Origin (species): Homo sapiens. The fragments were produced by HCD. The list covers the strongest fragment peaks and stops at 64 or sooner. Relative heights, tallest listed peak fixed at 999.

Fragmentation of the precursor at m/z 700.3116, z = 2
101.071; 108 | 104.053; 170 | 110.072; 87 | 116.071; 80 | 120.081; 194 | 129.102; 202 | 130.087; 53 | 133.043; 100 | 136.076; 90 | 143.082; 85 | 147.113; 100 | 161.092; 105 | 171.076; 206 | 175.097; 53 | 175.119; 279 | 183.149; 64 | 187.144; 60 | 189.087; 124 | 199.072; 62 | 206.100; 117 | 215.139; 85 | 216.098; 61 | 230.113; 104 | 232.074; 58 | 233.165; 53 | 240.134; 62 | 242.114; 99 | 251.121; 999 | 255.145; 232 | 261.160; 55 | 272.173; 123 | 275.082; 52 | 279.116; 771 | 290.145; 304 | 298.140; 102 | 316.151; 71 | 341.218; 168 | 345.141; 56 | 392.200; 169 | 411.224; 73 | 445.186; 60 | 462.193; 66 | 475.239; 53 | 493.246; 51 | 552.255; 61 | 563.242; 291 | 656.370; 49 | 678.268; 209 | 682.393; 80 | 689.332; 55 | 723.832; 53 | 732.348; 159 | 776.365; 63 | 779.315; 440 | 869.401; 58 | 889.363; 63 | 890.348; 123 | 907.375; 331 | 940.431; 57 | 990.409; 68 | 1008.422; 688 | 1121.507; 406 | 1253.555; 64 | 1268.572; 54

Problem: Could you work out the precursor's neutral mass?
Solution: 1398.609 Da. Working: subtract the proton mass 1.00728 from the m/z, then multiply by 2.

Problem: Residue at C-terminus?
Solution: Arginine, written R.

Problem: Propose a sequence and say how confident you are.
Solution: MFLTQTDTGDDR (99%)

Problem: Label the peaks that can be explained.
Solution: a2 251.121, b2 279.116, y9 1008.422, y7 779.315, y10 1121.507, y8 907.375, y2 290.145, y5 563.242, y1 175.119, y6 678.268, imm(F) 120.081, imm(M) 104.053, b3 392.200, y8-NH3 890.348, imm(Q) 101.071, internal TQ 230.113, internal LT 215.139, y9-H2O 990.409, y4 462.193, y8-H2O 889.363, y10-H2O 2+ 552.255, internal LT-CO 187.144, y8-H2O 2+ 445.186, internal QTD 345.141, internal FL 261.160, y11 1268.572, b4-H2O 475.239, internal FL-CO 233.165, b4 493.246

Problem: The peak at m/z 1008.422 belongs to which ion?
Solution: You are looking at y9 at m/z 1008.422, which corresponds to the last 9 residues (TQTDTGDDR), charge 1+.

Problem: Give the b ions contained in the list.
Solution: b2, b3 and b4.

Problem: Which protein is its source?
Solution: DNA-dependent protein kinase catalytic subunit (PRKDC, P78527), residues 395 to 406.

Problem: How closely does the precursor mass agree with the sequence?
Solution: Calculation gives m/z 700.3115, hence an error of +0.1 ppm.